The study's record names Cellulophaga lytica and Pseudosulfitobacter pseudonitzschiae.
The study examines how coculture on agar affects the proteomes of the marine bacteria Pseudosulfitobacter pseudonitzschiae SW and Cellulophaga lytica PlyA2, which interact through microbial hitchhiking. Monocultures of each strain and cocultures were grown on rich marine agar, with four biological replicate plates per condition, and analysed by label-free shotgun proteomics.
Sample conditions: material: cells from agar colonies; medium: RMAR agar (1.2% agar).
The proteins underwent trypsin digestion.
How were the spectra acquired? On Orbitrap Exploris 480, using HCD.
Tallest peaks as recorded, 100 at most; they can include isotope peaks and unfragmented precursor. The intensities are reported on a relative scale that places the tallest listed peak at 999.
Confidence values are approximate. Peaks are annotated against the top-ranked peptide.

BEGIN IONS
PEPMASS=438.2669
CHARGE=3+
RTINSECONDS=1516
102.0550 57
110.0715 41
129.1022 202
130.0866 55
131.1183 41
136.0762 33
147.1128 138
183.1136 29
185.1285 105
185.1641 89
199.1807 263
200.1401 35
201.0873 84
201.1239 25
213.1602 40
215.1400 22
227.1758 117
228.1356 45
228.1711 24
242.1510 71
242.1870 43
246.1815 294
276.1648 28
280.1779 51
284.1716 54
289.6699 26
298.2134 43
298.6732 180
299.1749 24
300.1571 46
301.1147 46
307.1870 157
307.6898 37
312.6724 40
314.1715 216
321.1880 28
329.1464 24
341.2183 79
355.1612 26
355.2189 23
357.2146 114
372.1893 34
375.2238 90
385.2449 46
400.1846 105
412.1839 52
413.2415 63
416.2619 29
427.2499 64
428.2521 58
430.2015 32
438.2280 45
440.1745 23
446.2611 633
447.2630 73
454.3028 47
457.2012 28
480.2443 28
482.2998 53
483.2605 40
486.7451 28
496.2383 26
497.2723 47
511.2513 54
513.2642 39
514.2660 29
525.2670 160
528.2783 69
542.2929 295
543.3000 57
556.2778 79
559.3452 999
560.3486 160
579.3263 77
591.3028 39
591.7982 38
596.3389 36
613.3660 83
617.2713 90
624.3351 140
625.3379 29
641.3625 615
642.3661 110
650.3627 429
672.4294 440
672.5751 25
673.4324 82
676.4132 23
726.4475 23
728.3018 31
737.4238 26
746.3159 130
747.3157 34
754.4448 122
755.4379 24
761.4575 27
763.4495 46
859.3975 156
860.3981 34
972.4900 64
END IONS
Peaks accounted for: {"147.1128": "y1 +K", "246.1815": "y2 +V", "375.2238": "y3 +E", "446.2611": "y4 +A", "559.3452": "y5 +I", "280.1779": "y5(2+)", "672.4294": "y6 +L", "242.1870": "b2 +LK", "542.2929": "b5 +ADN", "641.3625": "b6 +V", "321.1880": "b6(2+)", "754.4448": "b7 +L", "129.1022": "y1-H2O", "130.0866": "y1-NH3", "228.1711": "y2-H2O", "357.2146": "y3-H2O", "428.2521": "y4-H2O", "525.2670": "b5-NH3", "624.3351": "b6-NH3", "312.6724": "b6-NH3(2+)", "737.4238": "b7-NH3", "613.3660": "a6", "726.4475": "a7", "185.1285": "IA internal", "185.1641": "VL-CO internal", "199.1807": "LI-CO internal", "200.1401": "KA internal", "201.0873": "AE internal", "213.1602": "VL internal", "227.1758": "LI internal", "298.2134": "LIA internal", "300.1571": "AEV internal", "301.1147": "ADN internal", "314.1715": "IAE internal", "329.1464": "DNV internal", "400.1846": "ADNV internal", "413.2415": "IAEV internal", "102.0550": "Imm-E", "447.2630": "y4 M+1", "543.3000": "b5 M+1", "560.3486": "y5 M+1", "625.3379": "b6-NH3 M+1", "642.3661": "b6 M+1", "673.4324": "y6 M+1"}
Shortlist:
- LKADNVLIAEVK	secure
Mods: none; Calculated monoisotopic mass: 1311.7762 Da; Error: +2.0 ppm; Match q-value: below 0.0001; Protein: Aminoglycoside phosphotransferase (Celly_1374, F0RHT7); Taxon: Cellulophaga lytica; Order not fixed by the main ion series: L1-K2, A3-N5